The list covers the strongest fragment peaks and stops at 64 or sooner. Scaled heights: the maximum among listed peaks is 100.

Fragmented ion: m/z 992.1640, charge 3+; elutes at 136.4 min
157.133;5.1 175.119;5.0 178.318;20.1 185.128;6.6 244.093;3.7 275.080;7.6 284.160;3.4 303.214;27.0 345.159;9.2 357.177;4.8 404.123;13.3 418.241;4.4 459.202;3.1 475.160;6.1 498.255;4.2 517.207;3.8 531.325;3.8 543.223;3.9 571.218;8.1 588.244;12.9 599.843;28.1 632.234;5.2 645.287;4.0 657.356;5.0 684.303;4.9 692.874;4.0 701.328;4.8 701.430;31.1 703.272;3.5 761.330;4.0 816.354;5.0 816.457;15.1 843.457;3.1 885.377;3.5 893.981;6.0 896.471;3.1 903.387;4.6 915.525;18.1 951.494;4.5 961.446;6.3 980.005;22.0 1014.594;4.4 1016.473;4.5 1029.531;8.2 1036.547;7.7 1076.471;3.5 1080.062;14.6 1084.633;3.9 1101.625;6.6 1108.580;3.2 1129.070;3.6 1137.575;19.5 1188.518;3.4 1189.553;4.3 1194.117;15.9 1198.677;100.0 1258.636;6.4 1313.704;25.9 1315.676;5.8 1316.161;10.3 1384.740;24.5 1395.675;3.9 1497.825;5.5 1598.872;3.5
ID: IAC[Carbamidomethyl]NELDSLGDTSTLADPSVVDGLIDKR
Match confidence: almost certain, 99%
Molecular formula: C124H208N34O48S
Share of listed intensity explained: 86%
Precursor neutral mass: 2973.470 Da
Order not fixed by the main ion series: I1-A2, G23-L24
Ions assigned: 157.133 a_2 | 175.119 y_1 | 185.128 b_2 | 244.093 internal NE | 275.080 internal C[Carbamidomethyl]N | 284.160 internal PSV | 303.214 y_2 | 345.159 b_3 | 357.177 internal NEL | 404.123 internal C[Carbamidomethyl]NE | 418.241 y_3 | 459.202 b_4 | 475.160 internal AC[Carbamidomethyl]NE | 498.255 internal PSVVD | 517.207 internal C[Carbamidomethyl]NEL | 531.325 y_4 | 571.218 b_5-17 | 588.244 b_5 | 599.843 y_11^2 | 657.356 y_12^2 | 684.303 b_6-17 | 692.874 y_13^2 | 701.328 b_6 | 701.430 y_6 | 816.354 b_7 | 816.457 y_7 | 843.457 y_16^2 | 885.377 b_8-18 | 893.981 y_17^2 | 903.387 b_8 | 915.525 y_8 | 951.494 y_18^2 | 980.005 y_19^2 | 1014.594 y_9 | 1016.473 b_9 | 1036.547 y_20^2 | 1080.062 y_21^2 | 1101.625 y_10 | 1129.070 y_22-17^2 | 1137.575 y_22^2 | 1188.518 b_11 | 1194.117 y_23^2 | 1198.677 y_11 | 1258.636 y_24^2 | 1313.704 y_12 | 1384.740 y_13 | 1395.675 y_26^2 | 1497.825 y_14 | 1598.872 y_15

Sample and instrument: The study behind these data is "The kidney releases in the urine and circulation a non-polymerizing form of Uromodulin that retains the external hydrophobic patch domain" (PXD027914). Sample details: organism: Homo sapiens; method: Orbitrap Fusion Lumos, trypsin digest, EThcD. Proteins were proteolysed with trypsin. Frag. method: HCD.